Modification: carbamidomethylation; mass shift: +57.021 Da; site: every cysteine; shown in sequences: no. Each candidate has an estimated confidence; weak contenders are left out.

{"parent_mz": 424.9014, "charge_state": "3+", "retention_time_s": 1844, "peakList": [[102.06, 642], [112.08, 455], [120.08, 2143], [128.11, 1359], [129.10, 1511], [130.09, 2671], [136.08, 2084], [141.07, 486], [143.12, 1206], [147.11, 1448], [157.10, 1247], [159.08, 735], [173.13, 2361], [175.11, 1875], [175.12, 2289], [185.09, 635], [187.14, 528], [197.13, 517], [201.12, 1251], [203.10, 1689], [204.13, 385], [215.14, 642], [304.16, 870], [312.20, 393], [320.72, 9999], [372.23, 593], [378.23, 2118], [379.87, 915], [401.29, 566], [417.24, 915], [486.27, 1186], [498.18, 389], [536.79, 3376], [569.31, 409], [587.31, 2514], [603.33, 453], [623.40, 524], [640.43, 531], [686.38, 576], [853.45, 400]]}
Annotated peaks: 175.12 y1, 640.43 y5, 320.72 y5(2+), 378.23 y6(2+), 486.27 y8(2+), 536.79 y9(2+), 587.31 y10(2+), 201.12 b2, 623.40 y5-17, 312.20 y5-17(2+), 853.45 y7-17, 173.13 a2, 185.09 internal-TT-18, 197.13 internal-PV, 203.10 internal-TT
Assignment: VTTTDDPVIRR
Match probability: 0.99
Modifications: none
Formula: C53H93N17O19
Calculated monoisotopic mass: 1271.6834 Da
Error: -0.8 ppm
Explained intensity: 54%
Bond coverage: 6 of 10
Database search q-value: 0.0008
Protein: Eukaryotic translation initiation factor 3 subunit D (AXG93_4794s1230, A0A176VGQ9)
Residues: 227-237
Organism: Marchantia polymorpha
Observed mass: 1271.682 Da

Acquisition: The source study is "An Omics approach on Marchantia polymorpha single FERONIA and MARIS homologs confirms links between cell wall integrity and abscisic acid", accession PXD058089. The sample is from Marchantia polymorpha. Digest: trypsin. Instrument = Q Exactive Plus; fragmentation = HCD.